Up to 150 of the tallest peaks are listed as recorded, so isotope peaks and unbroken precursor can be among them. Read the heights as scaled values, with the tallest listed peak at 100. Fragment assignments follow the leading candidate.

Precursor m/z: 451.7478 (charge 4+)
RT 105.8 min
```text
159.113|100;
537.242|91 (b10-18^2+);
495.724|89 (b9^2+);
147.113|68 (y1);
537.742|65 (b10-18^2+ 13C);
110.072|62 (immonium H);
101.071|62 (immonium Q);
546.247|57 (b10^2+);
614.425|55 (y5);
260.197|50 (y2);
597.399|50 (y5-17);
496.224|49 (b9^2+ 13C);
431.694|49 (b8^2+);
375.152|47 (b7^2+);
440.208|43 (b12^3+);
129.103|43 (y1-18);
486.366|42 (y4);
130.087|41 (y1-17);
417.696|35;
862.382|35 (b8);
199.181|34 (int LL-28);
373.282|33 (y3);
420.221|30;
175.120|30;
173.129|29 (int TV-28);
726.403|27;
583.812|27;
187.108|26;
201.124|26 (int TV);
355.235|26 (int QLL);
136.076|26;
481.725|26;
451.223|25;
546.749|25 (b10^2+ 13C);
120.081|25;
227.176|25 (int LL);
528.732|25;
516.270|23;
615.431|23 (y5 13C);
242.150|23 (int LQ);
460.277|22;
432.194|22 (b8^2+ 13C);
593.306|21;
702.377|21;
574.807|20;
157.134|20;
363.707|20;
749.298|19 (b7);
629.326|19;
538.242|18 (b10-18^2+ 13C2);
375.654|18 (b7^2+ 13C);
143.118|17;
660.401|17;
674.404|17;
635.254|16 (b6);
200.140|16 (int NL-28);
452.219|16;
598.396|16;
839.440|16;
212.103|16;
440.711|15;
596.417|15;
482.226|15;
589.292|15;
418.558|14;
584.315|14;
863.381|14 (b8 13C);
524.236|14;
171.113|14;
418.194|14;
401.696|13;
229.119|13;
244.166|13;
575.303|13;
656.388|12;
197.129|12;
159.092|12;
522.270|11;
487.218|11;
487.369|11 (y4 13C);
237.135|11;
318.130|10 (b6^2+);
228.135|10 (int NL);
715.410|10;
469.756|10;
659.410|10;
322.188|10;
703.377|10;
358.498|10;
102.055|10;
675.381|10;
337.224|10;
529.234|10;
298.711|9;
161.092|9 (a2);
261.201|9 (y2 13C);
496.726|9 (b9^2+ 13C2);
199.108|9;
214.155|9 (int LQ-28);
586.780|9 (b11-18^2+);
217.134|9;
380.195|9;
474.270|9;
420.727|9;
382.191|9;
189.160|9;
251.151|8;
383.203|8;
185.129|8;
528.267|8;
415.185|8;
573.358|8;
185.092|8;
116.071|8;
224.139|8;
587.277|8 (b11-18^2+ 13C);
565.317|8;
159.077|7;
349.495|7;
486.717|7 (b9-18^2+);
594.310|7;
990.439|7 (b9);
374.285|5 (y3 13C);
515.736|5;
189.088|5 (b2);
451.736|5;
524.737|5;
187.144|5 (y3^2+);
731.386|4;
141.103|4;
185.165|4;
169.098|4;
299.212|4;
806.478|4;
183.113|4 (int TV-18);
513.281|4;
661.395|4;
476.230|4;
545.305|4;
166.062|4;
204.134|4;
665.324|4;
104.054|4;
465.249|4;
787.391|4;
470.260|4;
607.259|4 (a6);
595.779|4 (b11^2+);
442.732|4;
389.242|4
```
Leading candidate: STDHGHNLQTVQLLIK
Conf.: 99%
Calculated monoisotopic mass: 1802.9639 Da
Measured neutral mass: 1802.962 Da
Peptide ends: one end was not made by the enzyme

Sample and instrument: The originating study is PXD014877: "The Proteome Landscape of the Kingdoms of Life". Conditions of this sample: organism: Gallus gallus; fraction: high-pH fraction 7. The digesting enzyme was trypsin. The fragmentation method was HCD, and the measurements were made on Q Exactive.